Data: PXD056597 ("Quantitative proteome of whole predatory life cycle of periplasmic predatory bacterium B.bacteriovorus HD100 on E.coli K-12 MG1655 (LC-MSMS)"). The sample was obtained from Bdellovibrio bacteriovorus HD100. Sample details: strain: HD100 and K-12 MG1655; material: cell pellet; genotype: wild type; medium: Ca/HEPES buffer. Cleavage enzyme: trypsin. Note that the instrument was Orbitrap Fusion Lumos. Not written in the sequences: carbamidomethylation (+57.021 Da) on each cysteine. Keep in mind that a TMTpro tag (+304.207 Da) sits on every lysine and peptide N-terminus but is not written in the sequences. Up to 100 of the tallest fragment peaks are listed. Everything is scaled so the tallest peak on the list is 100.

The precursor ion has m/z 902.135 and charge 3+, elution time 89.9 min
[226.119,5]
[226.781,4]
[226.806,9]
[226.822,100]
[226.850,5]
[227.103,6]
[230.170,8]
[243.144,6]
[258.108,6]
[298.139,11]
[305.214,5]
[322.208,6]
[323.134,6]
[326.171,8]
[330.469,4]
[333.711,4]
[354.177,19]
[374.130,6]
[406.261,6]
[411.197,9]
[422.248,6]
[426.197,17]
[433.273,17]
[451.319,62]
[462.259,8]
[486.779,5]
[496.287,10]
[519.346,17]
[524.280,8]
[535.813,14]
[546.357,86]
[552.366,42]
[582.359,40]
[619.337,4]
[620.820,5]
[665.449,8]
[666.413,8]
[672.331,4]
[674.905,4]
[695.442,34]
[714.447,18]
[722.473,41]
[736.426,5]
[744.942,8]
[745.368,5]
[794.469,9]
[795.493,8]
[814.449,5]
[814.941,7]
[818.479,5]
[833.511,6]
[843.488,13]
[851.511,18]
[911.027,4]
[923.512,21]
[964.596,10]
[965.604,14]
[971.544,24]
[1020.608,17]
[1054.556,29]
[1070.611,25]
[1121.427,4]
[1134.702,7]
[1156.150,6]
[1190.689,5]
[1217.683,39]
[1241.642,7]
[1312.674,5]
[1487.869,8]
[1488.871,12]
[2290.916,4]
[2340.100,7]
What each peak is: 451.319 -> y1 +K, 582.359 -> y2 +M, 695.442 -> y3 +I, 1020.608 -> y6 +PEV, 406.261 -> b1 +T, 519.346 -> b2 +I, 666.413 -> b3 +F, 794.469 -> b4 +Q, 923.512 -> b5 +E, 1054.556 -> b6 +M, 326.171 -> internal-PEV, 374.130 -> internal-SGND, 305.214 -> whole tag
Interpretation: TIFQEMWASGNDPEVIMK [99%]
Molecular formula: C109[13C]14H192N24[15N]4O35S2
Theoretical neutral mass: 2703.3897 Da
Backbone bonds with an ion: 10 of 17
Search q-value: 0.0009
From protein: Aspartyl/glutamyl-tRNA(Asn/Gln) amidotransferase subunit B (gatB, P61341)
Order taken from the database: W7-D12, P13-V15
Another precursor seems to contribute: QIPAEQVFPGAQGLLEGLTK (3+), giving 546.357 -> b2, 552.366 -> y2, 665.449 -> y3, 714.447 -> b4, 722.473 -> y4, 843.488 -> b5, 851.511 -> y5, 964.596 -> y6, 971.544 -> b6, 1070.611 -> b7, 1134.702 -> y8, 1217.683 -> b8, 1487.869 -> y12